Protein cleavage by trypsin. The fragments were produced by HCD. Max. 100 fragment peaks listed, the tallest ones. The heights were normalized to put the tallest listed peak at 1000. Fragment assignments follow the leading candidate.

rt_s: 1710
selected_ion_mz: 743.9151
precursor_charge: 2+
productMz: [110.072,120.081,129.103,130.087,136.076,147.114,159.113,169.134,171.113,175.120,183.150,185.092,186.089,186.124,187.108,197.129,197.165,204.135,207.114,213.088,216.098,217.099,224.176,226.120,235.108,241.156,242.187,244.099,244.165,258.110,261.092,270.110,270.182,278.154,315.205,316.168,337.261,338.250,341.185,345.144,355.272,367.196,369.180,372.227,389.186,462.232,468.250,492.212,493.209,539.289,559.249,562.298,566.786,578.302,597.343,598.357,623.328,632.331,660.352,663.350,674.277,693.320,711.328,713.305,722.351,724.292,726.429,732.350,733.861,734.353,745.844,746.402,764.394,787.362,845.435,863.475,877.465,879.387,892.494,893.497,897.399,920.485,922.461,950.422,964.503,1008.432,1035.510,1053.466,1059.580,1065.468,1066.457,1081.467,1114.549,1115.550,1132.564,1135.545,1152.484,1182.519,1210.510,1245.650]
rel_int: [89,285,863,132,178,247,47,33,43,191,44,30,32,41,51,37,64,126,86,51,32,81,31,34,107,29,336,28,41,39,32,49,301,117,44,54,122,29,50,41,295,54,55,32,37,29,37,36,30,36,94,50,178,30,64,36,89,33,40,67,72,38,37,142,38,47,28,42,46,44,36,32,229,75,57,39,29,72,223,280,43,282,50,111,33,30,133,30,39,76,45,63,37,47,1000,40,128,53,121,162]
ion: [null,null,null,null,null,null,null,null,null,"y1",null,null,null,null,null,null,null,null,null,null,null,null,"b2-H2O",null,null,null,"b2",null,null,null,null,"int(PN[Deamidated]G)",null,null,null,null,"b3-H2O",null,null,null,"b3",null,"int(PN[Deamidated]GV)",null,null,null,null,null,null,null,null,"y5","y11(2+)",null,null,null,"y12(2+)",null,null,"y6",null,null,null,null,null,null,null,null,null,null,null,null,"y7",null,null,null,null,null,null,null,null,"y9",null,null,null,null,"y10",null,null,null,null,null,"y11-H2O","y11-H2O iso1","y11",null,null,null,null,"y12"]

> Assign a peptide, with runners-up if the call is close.
LKLPN[Deamidated]GVTTSAQTR - high

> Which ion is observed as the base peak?
You are looking at y11 at m/z 1132.564, which corresponds to the last 11 residues (PNGVTTSAQTR), charge 1+.

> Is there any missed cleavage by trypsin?
1 missed: after K2.

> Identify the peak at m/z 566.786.
At m/z 566.786 the ion is y11(2+), which denotes the last 11 residues (PNGVTTSAQTR), charge 2+.